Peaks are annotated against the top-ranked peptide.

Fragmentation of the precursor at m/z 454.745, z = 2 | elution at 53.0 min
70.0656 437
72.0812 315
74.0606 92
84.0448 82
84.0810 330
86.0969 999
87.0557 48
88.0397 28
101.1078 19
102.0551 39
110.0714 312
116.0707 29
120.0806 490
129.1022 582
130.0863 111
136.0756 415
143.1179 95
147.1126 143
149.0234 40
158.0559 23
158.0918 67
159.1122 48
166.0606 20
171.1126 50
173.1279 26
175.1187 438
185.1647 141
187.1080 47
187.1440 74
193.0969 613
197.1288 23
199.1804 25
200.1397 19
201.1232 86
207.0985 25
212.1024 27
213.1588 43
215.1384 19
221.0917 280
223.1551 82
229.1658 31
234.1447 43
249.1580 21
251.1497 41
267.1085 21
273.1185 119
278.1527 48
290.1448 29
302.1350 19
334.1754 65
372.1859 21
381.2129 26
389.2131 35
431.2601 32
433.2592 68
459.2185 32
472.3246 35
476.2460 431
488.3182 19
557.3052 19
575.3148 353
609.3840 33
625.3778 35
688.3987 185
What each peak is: y1 +R 175.1187, y2 +D 290.1448, y3 +V 389.2131, y4 +S 476.2460, y5 +V 575.3148, y6 +L 688.3987, b2 +GY 221.0917, b3 +L 334.1754, y1-NH3 158.0918, y2-NH3 273.1185, y3-NH3 372.1859, y4-NH3 459.2185, y5-H2O 557.3052, a2 193.0969, internal VS-CO 159.1122, internal LV-CO 185.1647, internal VS 187.1080, internal LV 213.1588, internal SVD 302.1350, imm. V 72.0812, imm. L/I 86.0969, imm. D 88.0397, imm. Y 136.0756
Likeliest peptide: GYLVSVDR
Posterior probability: 0.99
Monoisotopic mass: 907.4763 Da
Matched intensity: 56%
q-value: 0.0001
Taxon: Schistosoma mansoni
Precursor neutral mass: 907.475 Da

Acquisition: This one is from Schistosoma mansoni. Conditions of this sample: material: male head; time: adult, 45 days after mouse infection; sex: male. For digestion, trypsin was used.